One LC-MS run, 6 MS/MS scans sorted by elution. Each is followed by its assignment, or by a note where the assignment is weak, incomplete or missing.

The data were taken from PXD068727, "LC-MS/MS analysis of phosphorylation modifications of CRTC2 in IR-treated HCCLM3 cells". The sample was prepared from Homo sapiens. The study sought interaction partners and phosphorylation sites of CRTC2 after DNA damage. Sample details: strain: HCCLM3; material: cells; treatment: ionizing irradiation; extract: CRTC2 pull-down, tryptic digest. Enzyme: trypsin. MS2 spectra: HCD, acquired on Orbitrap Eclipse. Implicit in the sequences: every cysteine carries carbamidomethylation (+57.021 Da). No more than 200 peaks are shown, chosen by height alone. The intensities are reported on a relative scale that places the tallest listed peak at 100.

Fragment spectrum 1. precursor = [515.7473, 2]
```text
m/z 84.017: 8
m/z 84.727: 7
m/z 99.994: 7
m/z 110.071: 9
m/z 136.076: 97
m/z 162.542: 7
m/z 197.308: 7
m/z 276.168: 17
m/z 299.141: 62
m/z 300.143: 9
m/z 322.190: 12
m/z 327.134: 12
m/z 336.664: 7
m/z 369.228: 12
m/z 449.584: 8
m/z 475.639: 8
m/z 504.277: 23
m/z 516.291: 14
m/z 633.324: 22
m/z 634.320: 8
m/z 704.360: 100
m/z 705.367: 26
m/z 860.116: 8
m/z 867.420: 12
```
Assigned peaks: 136.076 = Imm-Y; 276.168 = y(2); 299.141 = a(2); 300.143 = a(2) isotope; 327.134 = b(2); 504.277 = y(4); 633.324 = y(5); 704.360 = y(6); 705.367 = y(6) isotope; 867.420 = y(7)
Putative peptide: YYAEVETR
ID confidence: secure, 99%
Mods: none
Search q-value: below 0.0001
Measured neutral mass: 1029.480 Da
Residues the ladder does not order: V5-E6, T7-R8

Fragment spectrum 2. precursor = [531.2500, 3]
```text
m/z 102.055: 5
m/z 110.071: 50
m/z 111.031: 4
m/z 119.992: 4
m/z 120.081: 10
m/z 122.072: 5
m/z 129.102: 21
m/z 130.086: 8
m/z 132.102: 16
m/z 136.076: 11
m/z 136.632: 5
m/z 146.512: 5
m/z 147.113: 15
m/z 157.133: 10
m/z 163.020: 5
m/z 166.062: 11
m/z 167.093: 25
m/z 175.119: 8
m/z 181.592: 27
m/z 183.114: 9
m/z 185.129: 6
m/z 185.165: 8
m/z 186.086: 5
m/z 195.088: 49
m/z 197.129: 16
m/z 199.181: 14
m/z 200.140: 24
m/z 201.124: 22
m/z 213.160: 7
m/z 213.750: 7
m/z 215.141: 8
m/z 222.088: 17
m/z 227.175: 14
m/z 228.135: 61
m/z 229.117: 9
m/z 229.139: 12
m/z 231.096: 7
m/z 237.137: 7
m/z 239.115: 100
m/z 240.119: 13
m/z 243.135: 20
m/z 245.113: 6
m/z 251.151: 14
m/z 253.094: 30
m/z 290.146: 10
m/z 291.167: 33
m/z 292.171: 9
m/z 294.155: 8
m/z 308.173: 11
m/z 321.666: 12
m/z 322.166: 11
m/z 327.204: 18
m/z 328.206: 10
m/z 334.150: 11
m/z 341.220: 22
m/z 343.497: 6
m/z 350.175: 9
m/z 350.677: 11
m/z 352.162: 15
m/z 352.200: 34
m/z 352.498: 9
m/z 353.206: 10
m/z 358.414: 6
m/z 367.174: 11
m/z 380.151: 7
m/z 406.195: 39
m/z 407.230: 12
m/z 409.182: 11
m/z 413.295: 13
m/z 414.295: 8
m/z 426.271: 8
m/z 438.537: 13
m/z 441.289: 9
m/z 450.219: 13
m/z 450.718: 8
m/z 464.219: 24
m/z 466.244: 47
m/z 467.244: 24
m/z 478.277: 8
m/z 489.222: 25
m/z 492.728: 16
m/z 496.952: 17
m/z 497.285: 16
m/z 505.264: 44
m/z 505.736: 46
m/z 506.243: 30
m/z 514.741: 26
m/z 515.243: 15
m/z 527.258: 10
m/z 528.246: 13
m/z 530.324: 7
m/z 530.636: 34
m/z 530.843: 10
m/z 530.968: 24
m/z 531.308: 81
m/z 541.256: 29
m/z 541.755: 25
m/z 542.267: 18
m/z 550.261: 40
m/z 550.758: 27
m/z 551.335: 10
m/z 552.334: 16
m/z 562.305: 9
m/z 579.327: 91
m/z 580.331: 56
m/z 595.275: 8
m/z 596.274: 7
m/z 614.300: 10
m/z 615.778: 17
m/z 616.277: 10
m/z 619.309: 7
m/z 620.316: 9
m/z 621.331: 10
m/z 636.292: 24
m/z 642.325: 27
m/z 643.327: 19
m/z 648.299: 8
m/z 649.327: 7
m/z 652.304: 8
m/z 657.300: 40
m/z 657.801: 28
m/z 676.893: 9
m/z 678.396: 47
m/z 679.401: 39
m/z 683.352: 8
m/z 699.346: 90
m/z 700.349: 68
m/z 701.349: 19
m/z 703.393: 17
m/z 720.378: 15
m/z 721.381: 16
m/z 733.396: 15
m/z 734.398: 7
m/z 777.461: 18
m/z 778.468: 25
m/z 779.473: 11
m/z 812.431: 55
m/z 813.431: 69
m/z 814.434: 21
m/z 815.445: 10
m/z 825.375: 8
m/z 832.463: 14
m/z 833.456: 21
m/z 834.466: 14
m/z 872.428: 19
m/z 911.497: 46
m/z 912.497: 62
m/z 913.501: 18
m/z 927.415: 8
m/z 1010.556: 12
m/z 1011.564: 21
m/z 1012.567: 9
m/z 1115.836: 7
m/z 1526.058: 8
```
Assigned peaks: 102.055 = Imm-E; 110.071 = Imm-H; 120.081 = Imm-F; 132.102 = y(1); 243.135 = y(2)-18; 245.113 = b(4)^2; 253.094 = b(2); 334.150 = b(3)-18; 352.162 = b(3); 367.174 = b(6)^2; 464.219 = b(8)^2; 489.222 = b(4); 505.736 = b(9)-18^2; 514.741 = b(9)^2; 515.243 = b(9)^2 isotope; 541.256 = b(10)-18^2; 541.755 = b(10)-18^2 isotope; 550.261 = b(10)^2; 550.758 = b(10)^2 isotope; 615.778 = b(11)^2; 616.277 = b(11)^2 isotope; 636.292 = b(5); 657.300 = b(12)-18^2; 657.801 = b(12)-18^2 isotope; 927.415 = b(8)
Putative peptide: HDVHFPGHTAMTEI
ID confidence: secure, 99%
Mods: none
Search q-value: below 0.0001
Measured neutral mass: 1590.728 Da
Residues the ladder does not order: H1-D2, G7-H8, T12-E13

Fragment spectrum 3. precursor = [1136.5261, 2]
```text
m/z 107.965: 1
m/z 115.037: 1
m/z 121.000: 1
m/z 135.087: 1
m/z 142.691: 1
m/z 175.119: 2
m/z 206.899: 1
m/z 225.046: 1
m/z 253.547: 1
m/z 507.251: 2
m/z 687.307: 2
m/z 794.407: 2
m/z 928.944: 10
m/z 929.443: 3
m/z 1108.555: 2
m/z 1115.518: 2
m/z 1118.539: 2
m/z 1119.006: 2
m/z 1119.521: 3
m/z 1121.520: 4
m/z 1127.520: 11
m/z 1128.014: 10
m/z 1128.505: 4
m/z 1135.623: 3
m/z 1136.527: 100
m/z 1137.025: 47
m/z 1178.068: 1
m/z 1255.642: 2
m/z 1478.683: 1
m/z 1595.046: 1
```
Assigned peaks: 175.119 = y(1); 507.251 = y(5); 687.307 = b(7); 794.407 = y(8); 928.944 = y(17)^2; 929.443 = y(17)^2 isotope; 1108.555 = y(11); 1127.520 = parent-18^2; 1128.014 = parent-18^2 isotope; 1136.527 = parent^2; 1137.025 = parent^2 isotope; 1255.642 = y(12)
Putative peptide: GVSGDRDENSFSLNSSISSSAR
ID confidence: probable, 90%
Mods: none
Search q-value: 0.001
Measured neutral mass: 2271.038 Da
Residues the ladder does not order: G1-D5, R6-D7, E8-S10, S12-N14, S15-I17, S18-A21

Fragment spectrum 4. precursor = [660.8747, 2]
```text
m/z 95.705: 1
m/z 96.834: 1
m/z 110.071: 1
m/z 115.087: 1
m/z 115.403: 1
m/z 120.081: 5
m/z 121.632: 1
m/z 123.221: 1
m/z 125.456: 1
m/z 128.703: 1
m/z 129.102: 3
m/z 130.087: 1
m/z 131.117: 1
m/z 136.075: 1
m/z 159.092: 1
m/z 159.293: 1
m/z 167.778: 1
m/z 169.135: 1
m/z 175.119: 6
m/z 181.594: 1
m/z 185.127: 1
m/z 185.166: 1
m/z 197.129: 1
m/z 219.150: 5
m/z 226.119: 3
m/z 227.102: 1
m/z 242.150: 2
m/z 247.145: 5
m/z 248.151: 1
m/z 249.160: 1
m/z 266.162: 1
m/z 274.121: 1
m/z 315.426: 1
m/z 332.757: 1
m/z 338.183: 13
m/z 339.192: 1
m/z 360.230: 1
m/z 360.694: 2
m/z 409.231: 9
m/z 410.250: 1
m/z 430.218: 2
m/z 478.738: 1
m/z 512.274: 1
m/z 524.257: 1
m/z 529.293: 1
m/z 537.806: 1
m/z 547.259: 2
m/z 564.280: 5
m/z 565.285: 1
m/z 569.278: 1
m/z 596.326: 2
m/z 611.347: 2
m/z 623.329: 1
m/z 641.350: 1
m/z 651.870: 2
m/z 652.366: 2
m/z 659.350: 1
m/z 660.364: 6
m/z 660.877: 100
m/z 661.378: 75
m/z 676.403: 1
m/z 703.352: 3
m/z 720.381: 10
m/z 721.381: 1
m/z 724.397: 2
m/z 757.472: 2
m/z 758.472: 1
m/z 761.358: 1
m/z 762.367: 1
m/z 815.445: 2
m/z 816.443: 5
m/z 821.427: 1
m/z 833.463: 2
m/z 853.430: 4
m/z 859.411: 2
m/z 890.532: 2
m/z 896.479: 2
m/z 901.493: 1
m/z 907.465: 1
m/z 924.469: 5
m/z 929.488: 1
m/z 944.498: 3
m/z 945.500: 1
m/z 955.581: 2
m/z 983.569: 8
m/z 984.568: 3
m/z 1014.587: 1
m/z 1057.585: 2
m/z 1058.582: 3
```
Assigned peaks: 120.081 = Imm-F; 136.075 = Imm-Y; 175.119 = y(1); 219.150 = a(2); 227.102 = internal PE; 242.150 = internal LQ; 247.145 = b(2); 248.151 = b(2) isotope; 338.183 = y(2); 360.230 = b(3); 360.694 = y(5)^2; 529.293 = y(8)-17^2; 537.806 = y(8)^2; 547.259 = y(4)-17; 564.280 = y(4); 565.285 = y(4) isotope; 611.347 = y(9)^2; 651.870 = parent-18^2; 652.366 = parent-18^2 isotope; 660.877 = parent^2; 661.378 = parent^2 isotope; 703.352 = y(5)-17; 720.381 = y(5); 721.381 = y(5) isotope; 757.472 = b(6); 758.472 = b(6) isotope; 815.445 = y(6)-18; 816.443 = y(6)-17; 833.463 = y(6); 944.498 = y(7)-17; 945.500 = y(7)-17 isotope; 955.581 = a(8); 983.569 = b(8); 984.568 = b(8) isotope; 1057.585 = y(8)-17
Putative peptide: VFLQLRPEYR
ID confidence: secure, 99%
Mods: none
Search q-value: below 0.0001
Measured neutral mass: 1319.735 Da
Residues the ladder does not order: P7-E8

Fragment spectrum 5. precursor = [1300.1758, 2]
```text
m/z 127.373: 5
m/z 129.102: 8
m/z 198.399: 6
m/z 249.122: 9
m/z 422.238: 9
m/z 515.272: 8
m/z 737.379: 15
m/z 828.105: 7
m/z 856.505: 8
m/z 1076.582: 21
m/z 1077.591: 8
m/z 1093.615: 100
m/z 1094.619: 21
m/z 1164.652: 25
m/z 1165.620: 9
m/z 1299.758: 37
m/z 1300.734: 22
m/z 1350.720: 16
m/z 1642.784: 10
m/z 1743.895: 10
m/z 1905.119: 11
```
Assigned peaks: 422.238 = internal PPVQ; 856.505 = b(8); 1076.582 = y(10)-17; 1077.591 = y(10)-17 isotope; 1093.615 = y(10); 1094.619 = y(10) isotope; 1164.652 = y(11); 1350.720 = y(12); 1743.895 = y(15)
Putative peptide: KNVSINTVTYEWAPPVQNQALAR
ID confidence: uncertain, 60%
Measured neutral mass: 2598.337 Da

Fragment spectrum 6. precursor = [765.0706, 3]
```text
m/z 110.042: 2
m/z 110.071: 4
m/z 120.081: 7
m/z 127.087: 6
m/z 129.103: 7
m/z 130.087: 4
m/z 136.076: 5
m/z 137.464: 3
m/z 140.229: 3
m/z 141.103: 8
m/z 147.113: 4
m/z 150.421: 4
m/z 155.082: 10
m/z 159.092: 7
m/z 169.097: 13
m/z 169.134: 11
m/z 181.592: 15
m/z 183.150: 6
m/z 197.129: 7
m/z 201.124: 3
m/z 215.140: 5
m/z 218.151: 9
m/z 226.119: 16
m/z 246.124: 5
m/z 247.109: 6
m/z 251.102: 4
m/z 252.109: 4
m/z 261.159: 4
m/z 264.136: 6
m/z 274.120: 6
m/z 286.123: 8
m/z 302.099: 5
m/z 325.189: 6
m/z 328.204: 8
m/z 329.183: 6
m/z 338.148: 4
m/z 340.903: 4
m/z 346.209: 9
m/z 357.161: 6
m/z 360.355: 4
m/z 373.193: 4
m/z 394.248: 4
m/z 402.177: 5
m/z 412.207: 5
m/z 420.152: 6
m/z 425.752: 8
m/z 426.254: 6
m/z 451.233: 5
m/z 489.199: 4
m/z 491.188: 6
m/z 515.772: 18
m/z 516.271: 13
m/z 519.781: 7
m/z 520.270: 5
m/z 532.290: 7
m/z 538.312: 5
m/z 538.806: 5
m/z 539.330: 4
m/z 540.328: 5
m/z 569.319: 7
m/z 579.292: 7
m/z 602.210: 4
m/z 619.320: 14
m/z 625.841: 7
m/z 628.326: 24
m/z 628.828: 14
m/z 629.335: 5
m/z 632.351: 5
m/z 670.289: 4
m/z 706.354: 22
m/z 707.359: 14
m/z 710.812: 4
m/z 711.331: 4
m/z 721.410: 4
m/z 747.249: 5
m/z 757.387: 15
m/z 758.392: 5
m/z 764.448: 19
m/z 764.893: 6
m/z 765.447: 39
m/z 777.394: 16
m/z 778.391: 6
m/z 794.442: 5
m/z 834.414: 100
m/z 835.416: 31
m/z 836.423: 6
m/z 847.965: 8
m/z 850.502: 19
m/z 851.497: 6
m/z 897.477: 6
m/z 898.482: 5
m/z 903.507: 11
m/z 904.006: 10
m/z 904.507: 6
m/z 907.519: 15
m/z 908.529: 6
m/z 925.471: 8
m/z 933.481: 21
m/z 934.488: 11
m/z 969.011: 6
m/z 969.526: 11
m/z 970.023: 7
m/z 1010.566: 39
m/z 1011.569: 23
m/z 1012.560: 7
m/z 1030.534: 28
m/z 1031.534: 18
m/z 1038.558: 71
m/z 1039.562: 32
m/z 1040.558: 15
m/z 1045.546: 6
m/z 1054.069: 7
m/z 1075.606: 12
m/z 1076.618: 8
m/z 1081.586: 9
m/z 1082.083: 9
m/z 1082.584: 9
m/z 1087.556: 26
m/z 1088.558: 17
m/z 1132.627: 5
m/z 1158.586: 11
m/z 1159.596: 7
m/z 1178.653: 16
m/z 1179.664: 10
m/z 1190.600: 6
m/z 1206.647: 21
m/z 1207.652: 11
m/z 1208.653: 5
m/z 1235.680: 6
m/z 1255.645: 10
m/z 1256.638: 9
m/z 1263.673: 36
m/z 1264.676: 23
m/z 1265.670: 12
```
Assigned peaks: 127.087 = internal GP-28; 129.103 = y(1)-18; 130.087 = y(1)-17; 141.103 = internal PA-28; 147.113 = y(1); 155.082 = internal GP; 159.092 = Imm-W; 169.097 = internal PA; 169.134 = internal PV-28; 197.129 = internal PV; 201.124 = y(2)-17; 218.151 = y(2); 226.119 = internal GPA; 246.124 = internal SW-28; 274.120 = internal SW; 286.123 = b(3); 325.189 = internal AGPV; 329.183 = y(3)-17; 346.209 = y(3); 357.161 = b(4); 402.177 = internal SWQ; 515.772 = y(10)^2; 516.271 = y(10)^2 isotope; 519.781 = b(10)^2; 532.290 = y(4); 619.320 = y(5); 628.326 = y(13)^2; 628.828 = y(13)^2 isotope; 629.335 = y(13)^2 2nd isotope; 706.354 = y(6); 707.359 = y(6) isotope; 757.387 = b(7); 758.392 = b(7) isotope; 777.394 = y(7); 778.391 = y(7) isotope; 834.414 = y(8); 835.416 = y(8) isotope; 836.423 = y(8) 2nd isotope; 897.477 = a(9); 898.482 = a(9) isotope; 903.507 = y(18)^2; 904.006 = y(18)^2 isotope; 904.507 = y(18)^2 2nd isotope; 925.471 = b(9); 933.481 = y(9); 934.488 = y(9) isotope; 1010.566 = a(10); 1011.569 = a(10) isotope; 1030.534 = y(10); 1031.534 = y(10) isotope; 1038.558 = b(10); 1039.562 = b(10) isotope; 1040.558 = b(10) 2nd isotope; 1081.586 = y(22)^2; 1082.083 = y(22)^2 isotope; 1082.584 = y(22)^2 2nd isotope; 1087.556 = y(11); 1088.558 = y(11) isotope; 1158.586 = y(12); 1159.596 = y(12) isotope; 1178.653 = a(12); 1179.664 = a(12) isotope; 1206.647 = b(12); 1207.652 = b(12) isotope; 1208.653 = b(12) 2nd isotope; 1235.680 = a(13); 1255.645 = y(13); 1256.638 = y(13) isotope; 1263.673 = b(13); 1264.676 = b(13) isotope; 1265.670 = b(13) 2nd isotope
Putative peptide: MGPAMLRPALPAGPVGASSWQAK
ID confidence: secure, 99%
Mods: none
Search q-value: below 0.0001
Measured neutral mass: 2292.190 Da
Residues the ladder does not order: G2-P3, L6-R7, P8-A9